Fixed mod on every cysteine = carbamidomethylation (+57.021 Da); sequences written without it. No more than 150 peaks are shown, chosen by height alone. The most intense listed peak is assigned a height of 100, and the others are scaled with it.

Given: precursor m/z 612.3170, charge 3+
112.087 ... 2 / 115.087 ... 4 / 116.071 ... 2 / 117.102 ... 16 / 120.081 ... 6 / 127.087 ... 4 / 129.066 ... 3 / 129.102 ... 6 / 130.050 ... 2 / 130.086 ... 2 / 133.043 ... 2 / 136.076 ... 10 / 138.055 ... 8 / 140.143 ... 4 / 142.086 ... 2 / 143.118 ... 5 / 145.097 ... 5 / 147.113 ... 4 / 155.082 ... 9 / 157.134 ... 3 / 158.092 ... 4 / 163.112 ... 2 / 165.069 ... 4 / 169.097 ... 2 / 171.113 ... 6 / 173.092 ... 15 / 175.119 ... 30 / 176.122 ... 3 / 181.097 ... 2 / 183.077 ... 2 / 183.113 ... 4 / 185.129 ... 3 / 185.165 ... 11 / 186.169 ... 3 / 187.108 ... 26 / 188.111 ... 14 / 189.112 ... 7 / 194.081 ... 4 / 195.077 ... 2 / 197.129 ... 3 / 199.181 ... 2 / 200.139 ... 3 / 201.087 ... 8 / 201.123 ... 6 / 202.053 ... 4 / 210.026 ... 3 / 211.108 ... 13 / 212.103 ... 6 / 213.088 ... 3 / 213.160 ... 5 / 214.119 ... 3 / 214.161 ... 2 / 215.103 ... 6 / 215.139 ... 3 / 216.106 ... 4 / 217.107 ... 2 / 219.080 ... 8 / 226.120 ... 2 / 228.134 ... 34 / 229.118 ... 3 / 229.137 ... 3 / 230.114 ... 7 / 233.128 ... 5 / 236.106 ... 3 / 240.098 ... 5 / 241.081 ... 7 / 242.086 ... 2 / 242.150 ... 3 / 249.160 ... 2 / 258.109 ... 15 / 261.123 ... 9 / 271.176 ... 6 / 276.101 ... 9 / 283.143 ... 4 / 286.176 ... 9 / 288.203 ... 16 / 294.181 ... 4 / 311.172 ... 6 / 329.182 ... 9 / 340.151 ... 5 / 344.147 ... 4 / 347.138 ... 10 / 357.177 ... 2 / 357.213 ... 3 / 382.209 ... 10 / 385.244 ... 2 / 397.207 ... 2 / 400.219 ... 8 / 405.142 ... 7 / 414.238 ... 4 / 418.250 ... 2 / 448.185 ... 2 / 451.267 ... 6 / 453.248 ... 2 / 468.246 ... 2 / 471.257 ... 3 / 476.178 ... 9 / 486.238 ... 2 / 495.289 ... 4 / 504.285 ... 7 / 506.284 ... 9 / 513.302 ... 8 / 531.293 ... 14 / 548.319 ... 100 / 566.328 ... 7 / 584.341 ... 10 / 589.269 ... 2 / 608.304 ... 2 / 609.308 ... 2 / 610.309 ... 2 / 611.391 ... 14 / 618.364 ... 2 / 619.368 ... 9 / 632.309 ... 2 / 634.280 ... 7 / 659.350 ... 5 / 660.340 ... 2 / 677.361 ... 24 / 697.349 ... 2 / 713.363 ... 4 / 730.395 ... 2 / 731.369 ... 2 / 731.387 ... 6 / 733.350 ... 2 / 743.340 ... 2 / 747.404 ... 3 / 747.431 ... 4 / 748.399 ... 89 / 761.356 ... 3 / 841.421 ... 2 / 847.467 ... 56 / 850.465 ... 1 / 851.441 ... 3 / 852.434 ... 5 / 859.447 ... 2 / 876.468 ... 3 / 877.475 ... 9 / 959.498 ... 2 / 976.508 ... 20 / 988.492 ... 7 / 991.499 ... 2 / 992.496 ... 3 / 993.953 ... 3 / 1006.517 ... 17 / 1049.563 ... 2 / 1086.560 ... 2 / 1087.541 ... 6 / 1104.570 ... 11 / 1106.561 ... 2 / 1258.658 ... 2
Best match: VQTAIAM(+15.99)QEVAEPYIR, secure
Molecular formula: C80H131N21O26S | Theoretical neutral mass: 1833.9295 Da | Matched intensity: 65% | Backbone bonds with an ion: 14 of 15 | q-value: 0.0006 | Species: Synechococcus elongatus | Neutral mass: 1833.929 Da | Order not shown by the fragments: V1-Q2
Explained peaks:
* 112.087 = imm(R-NH3)
* 136.076 = imm(Y)
* 143.118 = internal-VA-CO
* 145.097 = internal-TA-CO
* 155.082 = internal-TA-H2O
* 157.134 = internal-AI-CO
* 158.092 = y1-NH3
* 171.113 = internal-VA
* 173.092 = internal-TA
* 175.119 = y1
* 176.122 = y1 iso1
* 183.077 = internal-AE-H2O
* 185.129 = internal-AI
* 200.139 = a2
* 201.087 = internal-AE
* 201.123 = internal-EV-CO
* 211.108 = b2-NH3
* 212.103 = internal-QT-H2O
* 219.080 = internal-AM(+15.99)
* 228.134 = b2
* 229.118 = internal-EV
* 229.137 = b2 iso1
* 230.114 = internal-QT
* 233.128 = internal-PY-CO
* 240.098 = internal-QE-H2O
* 258.109 = internal-QE
* 261.123 = internal-PY
* 271.176 = y2-NH3
* 276.101 = internal-M(+15.99)Q
* 286.176 = internal-TAI
* 288.203 = y2
* 311.172 = b3-H2O
* 329.182 = b3
* 347.138 = internal-AM(+15.99)Q
* 357.177 = internal-QEV
* 357.213 = internal-TAIA
* 382.209 = b4-H2O
* 397.207 = internal-VAEP
* 400.219 = b4
* 405.142 = internal-M(+15.99)QE
* 414.238 = internal-QTAI
* 451.267 = y3
* 476.178 = internal-AM(+15.99)QE
* 495.289 = b5-H2O
* 513.302 = b5
* 531.293 = y4-NH3
* 548.319 = y4
* 566.328 = b6-H2O
* 584.341 = b6
* 659.350 = y5-H2O
* 660.340 = y5-NH3
* 677.361 = y5
* 713.363 = b7-H2O
* 730.395 = y6-H2O
* 731.369 = b7
* 748.399 = y6
* 841.421 = b8-H2O
* 847.467 = y7
* 976.508 = y8
* 1086.560 = y9-H2O
* 1087.541 = b10
* 1104.570 = y9

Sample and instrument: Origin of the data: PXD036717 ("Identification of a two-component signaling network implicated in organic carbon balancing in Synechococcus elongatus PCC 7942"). Sample organism: Synechococcus elongatus PCC 7942 = FACHB-805. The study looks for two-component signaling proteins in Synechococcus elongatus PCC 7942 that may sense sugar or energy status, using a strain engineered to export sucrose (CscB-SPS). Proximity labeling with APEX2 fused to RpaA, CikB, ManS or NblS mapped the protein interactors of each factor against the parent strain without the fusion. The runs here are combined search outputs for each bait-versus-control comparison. Experimental condition: strain: PCC 7942; material: cells; genotype: sucrose export strain (CscB-SPS); extract: streptavidin-enriched biotinylated proteins; comparison: RpaA-APEX2 bait versus parent strain without fusion. The protease used was trypsin. Instrument: Q Exactive. The software merged each recognised isotope cluster into one peak at charge 1.